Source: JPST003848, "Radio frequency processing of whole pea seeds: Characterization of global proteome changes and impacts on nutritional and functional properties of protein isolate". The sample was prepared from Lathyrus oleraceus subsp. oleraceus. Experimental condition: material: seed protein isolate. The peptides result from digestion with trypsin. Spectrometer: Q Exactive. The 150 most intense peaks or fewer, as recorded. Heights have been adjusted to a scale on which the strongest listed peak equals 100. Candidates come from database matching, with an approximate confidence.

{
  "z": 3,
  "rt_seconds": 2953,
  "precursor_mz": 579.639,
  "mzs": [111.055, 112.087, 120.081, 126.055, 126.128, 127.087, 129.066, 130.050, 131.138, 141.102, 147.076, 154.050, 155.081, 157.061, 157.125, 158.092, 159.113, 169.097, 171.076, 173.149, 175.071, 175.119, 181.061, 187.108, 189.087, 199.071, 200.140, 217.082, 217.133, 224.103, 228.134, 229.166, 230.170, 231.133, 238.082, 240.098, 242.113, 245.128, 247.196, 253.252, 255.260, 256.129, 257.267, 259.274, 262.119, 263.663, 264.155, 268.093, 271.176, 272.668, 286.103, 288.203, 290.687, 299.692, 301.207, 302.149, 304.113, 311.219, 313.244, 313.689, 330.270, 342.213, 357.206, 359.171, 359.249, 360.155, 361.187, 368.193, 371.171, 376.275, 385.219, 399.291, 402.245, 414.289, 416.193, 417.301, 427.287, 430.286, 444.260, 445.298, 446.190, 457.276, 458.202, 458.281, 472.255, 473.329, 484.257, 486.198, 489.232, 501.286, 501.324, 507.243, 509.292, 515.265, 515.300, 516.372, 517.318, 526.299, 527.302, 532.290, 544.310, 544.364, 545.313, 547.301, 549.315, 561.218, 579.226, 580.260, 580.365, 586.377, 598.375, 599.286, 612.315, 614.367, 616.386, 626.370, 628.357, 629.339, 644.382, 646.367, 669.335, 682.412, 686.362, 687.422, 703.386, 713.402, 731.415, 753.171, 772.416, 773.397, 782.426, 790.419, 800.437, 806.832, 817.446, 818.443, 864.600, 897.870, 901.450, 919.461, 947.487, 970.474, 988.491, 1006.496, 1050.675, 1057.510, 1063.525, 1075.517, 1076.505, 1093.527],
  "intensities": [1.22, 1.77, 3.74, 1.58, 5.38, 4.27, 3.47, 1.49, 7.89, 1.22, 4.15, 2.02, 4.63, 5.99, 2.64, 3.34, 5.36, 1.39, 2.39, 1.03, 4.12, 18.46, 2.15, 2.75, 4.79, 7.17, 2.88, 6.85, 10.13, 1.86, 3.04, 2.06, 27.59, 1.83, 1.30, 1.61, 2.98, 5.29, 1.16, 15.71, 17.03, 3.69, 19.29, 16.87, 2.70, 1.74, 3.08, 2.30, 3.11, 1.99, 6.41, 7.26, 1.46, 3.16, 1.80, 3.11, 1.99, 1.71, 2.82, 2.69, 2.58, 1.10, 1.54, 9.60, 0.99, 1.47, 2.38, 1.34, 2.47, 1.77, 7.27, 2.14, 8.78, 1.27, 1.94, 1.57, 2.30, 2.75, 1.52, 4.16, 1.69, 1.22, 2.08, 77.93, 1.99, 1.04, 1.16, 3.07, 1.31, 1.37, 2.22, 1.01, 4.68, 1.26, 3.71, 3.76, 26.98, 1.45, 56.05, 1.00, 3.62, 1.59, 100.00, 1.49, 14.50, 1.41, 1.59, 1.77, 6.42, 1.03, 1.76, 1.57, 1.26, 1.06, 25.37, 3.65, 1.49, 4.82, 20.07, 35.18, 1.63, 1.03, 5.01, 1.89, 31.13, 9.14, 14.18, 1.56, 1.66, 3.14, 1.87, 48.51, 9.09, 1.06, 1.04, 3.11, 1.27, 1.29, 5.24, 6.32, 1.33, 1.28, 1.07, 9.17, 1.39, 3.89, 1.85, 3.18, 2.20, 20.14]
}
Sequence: [TMT6plex]-K[Succinyl]SVSSESGPFNLR (good)
Mods: a TMT 6/10/11-plex tag on the N-terminus and succinylation on K1
Elemental formula: C72[13C]4H122N19[15N]O26
Monoisotopic mass: 1735.8944 Da
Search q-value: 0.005
Measured neutral mass: 1735.895 Da
Order not shown by the fragments: none
Annotated peaks: 175.119 (y1); 288.203 (y2); 402.245 (y3); 549.315 (y4); 646.367 (y5); 703.386 (y6); 790.419 (y7); 919.461 (y8); 1006.496 (y9); 1093.527 (y10); 458.281 (b1); 545.313 (b2); 644.382 (b3); 731.415 (b4); 818.443 (b5); 947.487 (b6); 158.092 (y1-17); 271.176 (y2-17); 385.219 (y3-17); 532.290 (y4-17); 629.339 (y5-17); 686.362 (y6-17); 772.416 (y7-18); 773.397 (y7-17); 901.450 (y8-18); 988.491 (y9-18); 1075.517 (y10-18); 1076.505 (y10-17); 527.302 (b2-18); 264.155 (b2-18(2+)); 626.370 (b3-18); 313.689 (b3-18(2+)); 713.402 (b4-18); 357.206 (b4-18(2+)); 800.437 (b5-18); 430.286 (a1); 517.318 (a2); 616.386 (a3); 127.087 (int. GP-28); 147.076 (int. SS-28); 155.081 (int. GP); 157.061 (int. SS-18); 159.113 (int. SV-28); 169.097 (int. SV-18); 175.071 (int. SS); 187.108 (int. SV); 189.087 (int. SE-28); 199.071 (int. SE-18); 200.140 (int. NL-28); 217.082 (int. SE); 217.133 (int. PF-28); 224.103 (int. SGP-18); 228.134 (int. NL); 242.113 (int. SGP); 245.128 (int. PF); 262.119 (int. FN); 286.103 (int. SSE-18); 302.149 (int. GPF); 304.113 (int. SSE); 359.171 (int. PFN); 416.193 (int. GPFN); 472.255 (int. PFNL); 112.087 (imm R-17); 120.081 (imm F); 230.170 (tag ion); 126.128 (tag reporter); 131.138 (tag reporter)